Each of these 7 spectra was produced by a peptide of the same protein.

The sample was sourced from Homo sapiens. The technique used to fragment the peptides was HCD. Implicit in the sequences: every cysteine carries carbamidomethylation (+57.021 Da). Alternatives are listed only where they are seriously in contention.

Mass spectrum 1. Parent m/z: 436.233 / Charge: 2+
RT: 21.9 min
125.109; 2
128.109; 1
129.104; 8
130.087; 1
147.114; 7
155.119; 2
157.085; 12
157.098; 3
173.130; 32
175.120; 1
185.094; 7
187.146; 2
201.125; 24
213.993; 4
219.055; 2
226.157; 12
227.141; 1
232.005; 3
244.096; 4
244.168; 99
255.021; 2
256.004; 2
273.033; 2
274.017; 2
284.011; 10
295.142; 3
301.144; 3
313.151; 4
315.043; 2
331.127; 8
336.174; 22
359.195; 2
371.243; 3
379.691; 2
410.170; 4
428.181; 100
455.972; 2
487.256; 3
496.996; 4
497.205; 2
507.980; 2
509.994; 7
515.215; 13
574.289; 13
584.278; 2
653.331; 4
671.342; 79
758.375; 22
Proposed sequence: ISPSQDPK - 99%
Matched peaks: 428.181 -> internal PSQD; 244.168 -> y2; 671.342 -> y6; 173.130 -> a2; 201.125 -> b2; 336.174 -> y6^2; 758.375 -> y7; 574.289 -> y5; 226.157 -> y2-H2O; 331.127 -> internal SQD; 129.104 -> y1-H2O; 185.094 -> internal SP; 147.114 -> y1; 244.096 -> internal QD; 313.151 -> internal PSQ; 653.331 -> y6-H2O; 157.098 -> internal SP-CO; 487.256 -> y4; 295.142 -> internal PSQ-H2O; 359.195 -> y3; 379.691 -> y7^2; 227.141 -> y2-NH3; 130.087 -> y1-NH3

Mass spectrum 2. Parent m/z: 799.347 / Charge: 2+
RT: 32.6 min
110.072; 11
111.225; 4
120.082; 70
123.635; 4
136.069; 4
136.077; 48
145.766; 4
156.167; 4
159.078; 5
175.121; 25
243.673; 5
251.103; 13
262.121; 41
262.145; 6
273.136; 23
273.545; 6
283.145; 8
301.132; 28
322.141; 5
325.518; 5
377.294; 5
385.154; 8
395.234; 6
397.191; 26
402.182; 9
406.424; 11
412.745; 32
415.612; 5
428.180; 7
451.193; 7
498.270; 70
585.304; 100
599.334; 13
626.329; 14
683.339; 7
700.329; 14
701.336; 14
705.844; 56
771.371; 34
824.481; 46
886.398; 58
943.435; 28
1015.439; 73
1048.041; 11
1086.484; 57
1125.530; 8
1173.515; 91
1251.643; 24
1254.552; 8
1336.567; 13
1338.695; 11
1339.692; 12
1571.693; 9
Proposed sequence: GGFYSAEDADSPPER - 99%
Matched peaks: 585.304 -> y5; 1173.515 -> y11; 1015.439 -> y9; 498.270 -> y4; 120.082 -> Imm-F; 886.398 -> y8; 1086.484 -> y10; 136.077 -> Imm-Y; 262.121 -> b3; 771.371 -> y7; 175.121 -> y1; 700.329 -> y6; 1336.567 -> y12; 251.103 -> internal YS; 322.141 -> internal YSA; 159.078 -> internal SA

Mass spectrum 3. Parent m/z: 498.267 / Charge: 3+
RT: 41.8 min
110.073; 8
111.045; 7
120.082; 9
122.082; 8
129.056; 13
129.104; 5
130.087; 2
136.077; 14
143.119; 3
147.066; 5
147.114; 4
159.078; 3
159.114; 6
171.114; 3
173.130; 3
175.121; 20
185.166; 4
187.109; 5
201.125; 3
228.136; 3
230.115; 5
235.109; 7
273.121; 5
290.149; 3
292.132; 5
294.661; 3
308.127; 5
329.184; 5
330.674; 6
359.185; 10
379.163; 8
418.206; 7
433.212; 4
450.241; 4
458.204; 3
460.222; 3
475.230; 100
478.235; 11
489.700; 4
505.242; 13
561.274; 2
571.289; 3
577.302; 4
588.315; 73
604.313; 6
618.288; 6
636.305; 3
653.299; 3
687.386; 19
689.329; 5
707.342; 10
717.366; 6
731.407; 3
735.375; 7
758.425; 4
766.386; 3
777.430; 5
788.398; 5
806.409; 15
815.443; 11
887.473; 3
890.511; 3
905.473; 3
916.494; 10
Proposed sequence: VSGYAVTGAVLGQDR - 99%
Matched peaks: 475.230 -> y4; 588.315 -> y5; 175.121 -> y1; 687.386 -> y6; 806.409 -> b9; 136.077 -> Imm-Y; 478.235 -> b5; 815.443 -> y8; 916.494 -> y9; 379.163 -> internal SGYA; 735.375 -> b8; 418.206 -> y3; 235.109 -> internal YA; 159.114 -> a2; 717.366 -> b8-H2O; 788.398 -> b9-H2O; 187.109 -> b2; 308.127 -> internal SGY; 230.115 -> internal TGA; 329.184 -> internal AVTG; 273.121 -> y2-NH3; 292.132 -> internal GYA; 758.425 -> y7; 450.241 -> y9-NH3^2; 577.302 -> b6; 458.204 -> y4-NH3; 290.149 -> y2; 294.661 -> y5^2; 143.119 -> internal AV-CO; 887.473 -> b10-H2O; 201.125 -> internal VT; 171.114 -> internal AV; 905.473 -> b10; 173.130 -> internal VT-CO; 228.136 -> internal GAV; 460.222 -> b5-H2O; 159.078 -> internal TG; 571.289 -> y5-NH3

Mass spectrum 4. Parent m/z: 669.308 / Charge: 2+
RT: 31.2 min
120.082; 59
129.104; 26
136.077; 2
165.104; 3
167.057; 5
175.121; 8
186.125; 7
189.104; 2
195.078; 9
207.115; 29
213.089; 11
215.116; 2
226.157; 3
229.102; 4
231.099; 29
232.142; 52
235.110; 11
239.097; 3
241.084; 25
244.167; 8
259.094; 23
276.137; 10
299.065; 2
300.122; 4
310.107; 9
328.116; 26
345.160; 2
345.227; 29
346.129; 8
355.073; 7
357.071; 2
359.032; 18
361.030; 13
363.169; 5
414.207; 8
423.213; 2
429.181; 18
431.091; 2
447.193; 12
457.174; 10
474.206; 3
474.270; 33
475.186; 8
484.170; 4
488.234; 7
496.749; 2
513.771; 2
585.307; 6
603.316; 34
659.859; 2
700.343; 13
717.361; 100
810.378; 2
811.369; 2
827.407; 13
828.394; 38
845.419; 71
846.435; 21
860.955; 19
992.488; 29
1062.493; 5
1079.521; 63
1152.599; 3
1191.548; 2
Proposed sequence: EESFQNEEIGR - 99%
Matched peaks: 717.361 -> y6; 845.419 -> y7; 1079.521 -> y9; 120.082 -> Imm-F; 232.142 -> y2; 828.394 -> y7-NH3; 603.316 -> y5; 474.270 -> y4; 345.227 -> y3; 231.099 -> a2; 992.488 -> y8; 207.115 -> internal SF-CO; 328.116 -> b3-H2O; 241.084 -> b2-H2O; 259.094 -> b2; 827.407 -> y7-H2O; 235.110 -> internal SF; 276.137 -> internal FQ; 475.186 -> b4-H2O; 175.121 -> y1; 346.129 -> b3; 414.207 -> y7-H2O^2; 488.234 -> y8-NH3^2; 585.307 -> y5-H2O; 363.169 -> internal SFQ; 1062.493 -> y9-NH3; 423.213 -> y7^2; 496.749 -> y8^2; 215.116 -> y2-NH3; 345.160 -> internal SFQ-H2O; 1191.548 -> y10-NH3

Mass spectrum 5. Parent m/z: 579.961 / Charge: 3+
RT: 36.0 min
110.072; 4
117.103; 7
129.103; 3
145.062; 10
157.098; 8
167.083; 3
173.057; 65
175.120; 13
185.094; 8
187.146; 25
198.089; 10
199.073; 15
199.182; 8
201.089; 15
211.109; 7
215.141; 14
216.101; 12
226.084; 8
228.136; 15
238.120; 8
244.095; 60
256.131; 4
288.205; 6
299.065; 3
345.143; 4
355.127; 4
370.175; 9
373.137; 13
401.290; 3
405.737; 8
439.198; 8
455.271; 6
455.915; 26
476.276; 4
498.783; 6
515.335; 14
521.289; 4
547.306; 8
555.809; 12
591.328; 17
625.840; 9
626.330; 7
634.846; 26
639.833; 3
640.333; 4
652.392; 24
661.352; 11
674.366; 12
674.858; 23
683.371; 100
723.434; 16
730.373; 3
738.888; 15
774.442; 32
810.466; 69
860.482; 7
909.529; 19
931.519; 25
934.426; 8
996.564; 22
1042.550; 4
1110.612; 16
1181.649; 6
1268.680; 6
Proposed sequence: DGAEPSANSVSAHNLLR - 99%
Matched peaks: 683.371 -> y13^2; 810.466 -> y7; 173.057 -> b2; 244.095 -> b3; 634.846 -> y12^2; 652.392 -> y5; 674.858 -> y13-NH3^2; 996.564 -> y9; 909.529 -> y8; 591.328 -> y11^2; 723.434 -> y6; 1110.612 -> y10; 201.089 -> internal AE; 228.136 -> internal NL; 738.888 -> y14-H2O^2; 515.335 -> y4; 175.120 -> y1; 373.137 -> b4; 555.809 -> y10^2; 216.101 -> a3; 674.366 -> y13-H2O^2; 145.062 -> a2; 370.175 -> internal PSAN; 625.840 -> y12-H2O^2; 405.737 -> y7^2; 185.094 -> internal PS; 238.120 -> internal PSA-H2O; 226.084 -> b3-H2O; 157.098 -> internal PS-CO; 626.330 -> y12-NH3^2; 498.783 -> y9^2; 1181.649 -> y11; 288.205 -> y2; 455.271 -> y8^2; 1268.680 -> y12; 256.131 -> internal PSA; 355.127 -> b4-H2O; 345.143 -> a4; 110.072 -> Imm-H; 401.290 -> y3; 167.083 -> internal PS-H2O

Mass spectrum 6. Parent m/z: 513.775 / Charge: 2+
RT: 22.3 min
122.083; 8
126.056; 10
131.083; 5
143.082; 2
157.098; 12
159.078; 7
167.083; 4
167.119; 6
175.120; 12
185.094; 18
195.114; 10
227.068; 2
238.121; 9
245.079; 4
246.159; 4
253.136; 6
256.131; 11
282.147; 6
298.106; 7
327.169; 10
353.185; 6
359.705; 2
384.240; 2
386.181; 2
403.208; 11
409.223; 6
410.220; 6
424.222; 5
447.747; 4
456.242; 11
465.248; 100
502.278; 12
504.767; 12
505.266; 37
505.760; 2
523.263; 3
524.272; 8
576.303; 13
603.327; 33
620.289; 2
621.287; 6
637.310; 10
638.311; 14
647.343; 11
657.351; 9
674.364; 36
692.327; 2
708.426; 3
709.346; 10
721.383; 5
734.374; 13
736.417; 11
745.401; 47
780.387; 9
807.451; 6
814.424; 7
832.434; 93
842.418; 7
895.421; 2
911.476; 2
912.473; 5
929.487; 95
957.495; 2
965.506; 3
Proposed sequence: PPSAATVNNR - 99%
Matched peaks: 465.248 -> y9^2; 929.487 -> y9; 832.434 -> y8; 745.401 -> y7; 505.266 -> p-NH3^2; 674.364 -> y6; 603.327 -> y5; 185.094 -> internal PS; 157.098 -> internal PS-CO; 502.278 -> y4; 504.767 -> p-H2O^2; 175.120 -> y1; 403.208 -> y3; 456.242 -> y9-H2O^2; 256.131 -> internal PSA; 195.114 -> b2; 327.169 -> internal PSAA; 238.121 -> internal PSA-H2O; 159.078 -> internal SA; 814.424 -> y8-H2O; 353.185 -> b4; 282.147 -> b3; 167.119 -> a2; 424.222 -> b5; 131.083 -> internal SA-CO; 167.083 -> internal PS-H2O; 143.082 -> internal AA; 386.181 -> y3-NH3; 911.476 -> y9-H2O

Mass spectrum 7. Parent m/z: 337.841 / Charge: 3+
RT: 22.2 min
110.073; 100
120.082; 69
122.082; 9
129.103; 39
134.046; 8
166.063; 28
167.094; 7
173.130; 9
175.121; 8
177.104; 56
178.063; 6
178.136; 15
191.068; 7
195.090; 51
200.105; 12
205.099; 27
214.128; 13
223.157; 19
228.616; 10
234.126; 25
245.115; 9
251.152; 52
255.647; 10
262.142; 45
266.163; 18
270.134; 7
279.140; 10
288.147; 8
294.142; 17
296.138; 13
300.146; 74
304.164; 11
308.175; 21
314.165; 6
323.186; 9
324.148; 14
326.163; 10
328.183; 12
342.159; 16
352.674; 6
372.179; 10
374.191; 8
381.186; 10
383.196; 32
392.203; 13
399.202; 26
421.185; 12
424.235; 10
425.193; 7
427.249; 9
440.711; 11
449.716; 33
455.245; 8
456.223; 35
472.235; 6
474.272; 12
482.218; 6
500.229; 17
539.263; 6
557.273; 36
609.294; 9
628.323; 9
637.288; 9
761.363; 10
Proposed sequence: LHGFTGHKD - 99%
Matched peaks: 110.073 -> Imm-H; 300.146 -> y8^3; 120.082 -> Imm-F; 177.104 -> internal GF-CO; 251.152 -> b2; 195.090 -> internal HG; 262.142 -> y2; 557.273 -> y5; 456.223 -> y4; 449.716 -> y8^2; 205.099 -> internal GF; 399.202 -> y3; 308.175 -> b3; 223.157 -> a2; 266.163 -> internal HK; 342.159 -> internal HGF; 296.138 -> internal TGH; 200.105 -> y3^2; 440.711 -> y8-H2O^2; 381.186 -> y7^2; 372.179 -> y7-H2O^2; 424.235 -> internal TGHK; 228.616 -> y4^2; 761.363 -> y7; 279.140 -> y5^2; 245.115 -> y2-NH3; 427.249 -> a4; 323.186 -> internal GHK; 134.046 -> y1; 455.245 -> b4; 167.094 -> internal HG-CO; 270.134 -> y5-H2O^2; 539.263 -> y5-H2O; 352.674 -> y6^2

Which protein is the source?
Spermatogenesis-associated protein 20 (SPATA20, Q8TB22).

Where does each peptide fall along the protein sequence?
EESFQNEEIGR (118-128), PPSAATVNNR (237-246), GGFYSAEDADSPPER (377-391), ISPSQDPK (441-448), VSGYAVTGAVLGQDR (513-527), DGAEPSANSVSAHNLLR (639-655), LHGFTGHKD (656-664).

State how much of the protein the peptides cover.
covered=85; length=786 residues; coverage=11%